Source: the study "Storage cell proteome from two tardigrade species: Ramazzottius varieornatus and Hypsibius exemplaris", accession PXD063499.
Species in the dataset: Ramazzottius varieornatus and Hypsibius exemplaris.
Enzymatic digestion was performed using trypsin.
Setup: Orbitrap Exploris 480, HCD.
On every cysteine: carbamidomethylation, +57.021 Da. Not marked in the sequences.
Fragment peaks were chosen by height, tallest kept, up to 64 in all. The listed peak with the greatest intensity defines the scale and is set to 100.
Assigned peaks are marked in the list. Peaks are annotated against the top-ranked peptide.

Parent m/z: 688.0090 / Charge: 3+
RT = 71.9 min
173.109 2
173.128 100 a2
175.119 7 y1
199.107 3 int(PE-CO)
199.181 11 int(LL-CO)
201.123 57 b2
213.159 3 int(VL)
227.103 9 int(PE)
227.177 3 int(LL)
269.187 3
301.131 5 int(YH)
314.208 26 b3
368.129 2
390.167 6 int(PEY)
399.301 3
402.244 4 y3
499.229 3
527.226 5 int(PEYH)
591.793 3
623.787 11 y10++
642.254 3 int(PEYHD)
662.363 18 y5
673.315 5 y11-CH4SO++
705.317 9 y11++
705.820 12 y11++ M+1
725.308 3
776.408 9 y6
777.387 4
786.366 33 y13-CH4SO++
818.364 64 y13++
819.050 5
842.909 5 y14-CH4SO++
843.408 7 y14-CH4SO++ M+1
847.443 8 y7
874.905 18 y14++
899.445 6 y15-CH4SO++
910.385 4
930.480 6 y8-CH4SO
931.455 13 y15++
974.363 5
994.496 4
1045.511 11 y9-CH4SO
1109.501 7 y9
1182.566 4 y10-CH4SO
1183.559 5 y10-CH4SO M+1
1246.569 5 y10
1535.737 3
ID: TVLLPEYHDM[+15.9949]ANPYQVR (prob. 0.99)
Chemical formula: C92H140N24O28S
Share of listed intensity explained: 92%
Protein match: Vitellogenin (RvY_01318-1, A0A1D1UN12)
Residues: 656-672
Species: Ramazzottius varieornatus
Neutral mass: 2061.005 Da
Order not fixed by the main ion series: T1-V2, P5-E6, D9-M10, P13-Y14, Q15-V16